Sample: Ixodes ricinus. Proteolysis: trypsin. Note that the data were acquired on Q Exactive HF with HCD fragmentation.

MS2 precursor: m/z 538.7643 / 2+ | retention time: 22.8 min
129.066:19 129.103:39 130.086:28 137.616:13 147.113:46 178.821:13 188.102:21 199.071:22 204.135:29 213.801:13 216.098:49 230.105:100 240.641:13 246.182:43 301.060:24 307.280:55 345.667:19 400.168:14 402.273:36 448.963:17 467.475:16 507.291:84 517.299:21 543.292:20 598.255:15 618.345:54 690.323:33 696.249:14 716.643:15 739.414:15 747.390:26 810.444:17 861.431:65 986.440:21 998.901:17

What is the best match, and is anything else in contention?
* TNNETDGVVK	99%

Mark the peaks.
129.103 = y1-18, 130.086 = y1-17, 147.113 = y1, 188.102 = a2, 199.071 = b2-17, 216.098 = b2, 246.182 = y2, 402.273 = y4, 517.299 = y5, 618.345 = y6, 747.390 = y7, 861.431 = y8

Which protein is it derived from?
Dihydrolipoyl dehydrogenase (A0A0K8RQB8), residues 465 to 474 (shared; other genes: 1).

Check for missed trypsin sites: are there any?
No.